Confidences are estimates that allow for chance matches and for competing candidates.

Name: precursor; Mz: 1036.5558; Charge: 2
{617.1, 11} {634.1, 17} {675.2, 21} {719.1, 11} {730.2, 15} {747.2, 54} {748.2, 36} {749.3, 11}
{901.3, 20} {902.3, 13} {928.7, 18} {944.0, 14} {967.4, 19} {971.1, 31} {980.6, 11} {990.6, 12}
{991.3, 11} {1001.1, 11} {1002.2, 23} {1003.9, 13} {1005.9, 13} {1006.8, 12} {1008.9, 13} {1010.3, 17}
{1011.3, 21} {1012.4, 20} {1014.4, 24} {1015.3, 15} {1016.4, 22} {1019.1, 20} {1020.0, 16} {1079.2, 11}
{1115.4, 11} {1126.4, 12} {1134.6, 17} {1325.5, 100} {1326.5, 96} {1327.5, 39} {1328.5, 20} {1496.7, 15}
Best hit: (cam)-DSGLFGIPLTILLEQDQR
Chance of being right: 30%
Measured neutral mass: 2071.097 Da
Peak labels: 675.2 = y5+; 901.3 = y7+; 1014.4 = y8+; 1115.4 = y9+; 1325.5 = y11+; 634.1 = b6+; 747.2 = b7+; 902.3 = y7+ iso1; 1015.3 = y8+ iso1; 1326.5 = y11+ iso1

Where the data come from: The enzyme used for digestion was trypsin. Ion dissociation was performed by CID. MS2 resolution: low (0.5 m/z tolerance).